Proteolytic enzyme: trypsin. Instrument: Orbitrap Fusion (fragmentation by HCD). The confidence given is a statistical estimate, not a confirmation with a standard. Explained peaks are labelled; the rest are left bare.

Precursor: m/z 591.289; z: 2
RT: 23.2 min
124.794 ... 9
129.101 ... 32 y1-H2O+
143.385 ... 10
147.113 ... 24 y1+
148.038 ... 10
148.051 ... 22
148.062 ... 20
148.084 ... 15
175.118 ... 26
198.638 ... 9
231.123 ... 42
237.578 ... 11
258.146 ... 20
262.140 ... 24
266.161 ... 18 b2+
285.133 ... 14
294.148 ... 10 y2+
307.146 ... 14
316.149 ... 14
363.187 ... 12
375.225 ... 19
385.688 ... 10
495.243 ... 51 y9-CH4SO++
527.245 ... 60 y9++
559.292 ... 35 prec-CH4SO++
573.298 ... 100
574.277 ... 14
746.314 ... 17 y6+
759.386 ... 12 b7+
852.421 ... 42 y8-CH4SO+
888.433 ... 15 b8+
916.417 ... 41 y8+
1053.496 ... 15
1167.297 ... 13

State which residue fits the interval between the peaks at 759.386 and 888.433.
The peaks are 129.047 apart, matching glutamate (E) with residue mass 129.043.

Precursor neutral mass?
1180.563 Da, obtained as 2 × (m/z − 1.00728).

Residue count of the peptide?
Residues: 10.

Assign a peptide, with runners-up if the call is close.
KHGLAHDEM(ox)K
Posterior probability: 99%

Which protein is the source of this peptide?
Thyroid hormone receptor-associated protein 3 (THRAP3, Q9Y2W1), residues 688 to 697.

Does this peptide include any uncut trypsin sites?
The chain stayed uncut after K1, which makes 1.

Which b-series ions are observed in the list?
b2, b7 and b8.